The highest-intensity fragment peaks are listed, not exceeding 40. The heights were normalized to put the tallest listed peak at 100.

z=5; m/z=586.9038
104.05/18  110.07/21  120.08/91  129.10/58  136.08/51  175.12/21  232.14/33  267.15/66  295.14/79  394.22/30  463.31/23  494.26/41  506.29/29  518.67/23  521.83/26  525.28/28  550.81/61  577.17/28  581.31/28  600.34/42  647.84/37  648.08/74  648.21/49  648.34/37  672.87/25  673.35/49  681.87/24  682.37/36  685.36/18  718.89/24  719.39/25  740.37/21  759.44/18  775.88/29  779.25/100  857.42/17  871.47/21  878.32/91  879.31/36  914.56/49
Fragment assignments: 175.12 [y_1] | 506.29 [y_4] | 494.26 [y_8^2+] | 550.81 [y_9^2+] | 600.34 [y_10^2+] | 681.87 [y_11^2+] | 672.87 [y_11-18^2+] | 673.35 [y_11-17^2+] | 740.37 [b_14-18^2+] | 775.88 [b_15-18^2+] | 104.05 [immonium M] | 110.07 [immonium H] | 120.08 [immonium F] | 136.08 [immonium Y] | 682.37 [y_11^2+ isotope]
Interpretation: QLTPEM(ox)AFHLGQAGAYVLSKEHPHPR
Est. probability: 60%
Competing matches: something else, 40%
Measured neutral mass: 2929.483 Da

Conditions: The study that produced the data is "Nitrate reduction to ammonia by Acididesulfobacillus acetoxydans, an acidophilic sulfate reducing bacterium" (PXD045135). Material from Acididesulfobacillus acetoxydans was analysed. The sample: strain: DSM 29876; material: cells; medium: anoxic basal medium with glycerol and yeast extract; time: mid-exponential phase; treatment: nitrate as electron acceptor (20 mM nitrate). Enzyme used for proteolysis: trypsin. Acquisition: HCD on Orbitrap Exploris 480.